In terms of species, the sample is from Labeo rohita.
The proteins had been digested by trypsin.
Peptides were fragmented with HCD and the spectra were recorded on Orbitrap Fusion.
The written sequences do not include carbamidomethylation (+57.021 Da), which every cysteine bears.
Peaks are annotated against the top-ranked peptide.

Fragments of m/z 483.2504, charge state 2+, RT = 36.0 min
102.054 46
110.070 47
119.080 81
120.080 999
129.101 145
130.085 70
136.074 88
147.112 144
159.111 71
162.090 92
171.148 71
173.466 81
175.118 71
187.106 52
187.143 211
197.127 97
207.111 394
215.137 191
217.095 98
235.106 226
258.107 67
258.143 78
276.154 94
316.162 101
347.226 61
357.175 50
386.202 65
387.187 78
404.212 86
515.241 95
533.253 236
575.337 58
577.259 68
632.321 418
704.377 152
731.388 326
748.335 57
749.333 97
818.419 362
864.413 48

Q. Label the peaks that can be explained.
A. 147.112 [y1 +K], 276.154 [y2 +E], 404.212 [y3 +Q], 533.253 [y4 +E], 632.321 [y5 +V], 731.388 [y6 +V], 818.419 [y7 +S], 235.106 [b2 +FS], 129.101 [y1-H2O], 130.085 [y1-NH3], 258.143 [y2-H2O], 386.202 [y3-H2O], 387.187 [y3-NH3], 515.241 [y4-H2O], 217.095 [b2-H2O], 316.162 [b3-H2O], 207.111 [a2], 159.111 [internal SV-CO], 187.106 [internal SV], 258.107 [internal EQ], 357.175 [internal VEQ], 102.054 [immonium E], 120.080 [immonium F]

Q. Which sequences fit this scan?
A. FSVVEQEK [0.99]